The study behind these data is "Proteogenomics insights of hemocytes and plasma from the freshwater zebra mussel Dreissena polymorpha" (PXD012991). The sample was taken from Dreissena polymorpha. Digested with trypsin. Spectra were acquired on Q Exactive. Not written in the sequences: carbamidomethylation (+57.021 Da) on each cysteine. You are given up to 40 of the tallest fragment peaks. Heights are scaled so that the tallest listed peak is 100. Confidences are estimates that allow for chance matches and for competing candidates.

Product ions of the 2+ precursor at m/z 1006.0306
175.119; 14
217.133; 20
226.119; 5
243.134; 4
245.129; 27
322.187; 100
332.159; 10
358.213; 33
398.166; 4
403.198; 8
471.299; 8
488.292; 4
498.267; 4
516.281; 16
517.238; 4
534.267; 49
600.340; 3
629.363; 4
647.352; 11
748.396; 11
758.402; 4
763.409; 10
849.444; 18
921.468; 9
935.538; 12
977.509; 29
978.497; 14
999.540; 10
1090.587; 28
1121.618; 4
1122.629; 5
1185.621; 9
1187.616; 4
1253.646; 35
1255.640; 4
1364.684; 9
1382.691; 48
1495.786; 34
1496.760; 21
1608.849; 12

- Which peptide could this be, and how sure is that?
  ASPFLIEYIQTTIPDFR (0.99)

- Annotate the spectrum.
  175.12 -> y1 | 322.19 -> y2 | 534.27 -> y4 | 647.35 -> y5 | 748.40 -> y6 | 849.44 -> y7 | 977.51 -> y8 | 1090.59 -> y9 | 1253.65 -> y10 | 1382.69 -> y11 | 1495.79 -> y12 | 1608.85 -> y13 | 403.20 -> b4 | 516.28 -> b5 | 629.36 -> b6 | 758.40 -> b7 | 921.47 -> b8 | 517.24 -> y4-NH3 | 498.27 -> b5-H2O | 217.13 -> internal PF-CO | 243.13 -> internal IE | 245.13 -> internal PF | 332.16 -> internal SPF | 358.21 -> internal PFL | 471.30 -> internal PFLI | 600.34 -> internal PFLIE

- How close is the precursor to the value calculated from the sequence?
  The calculated m/z comes out at 1006.0304, for an error of +0.2 ppm.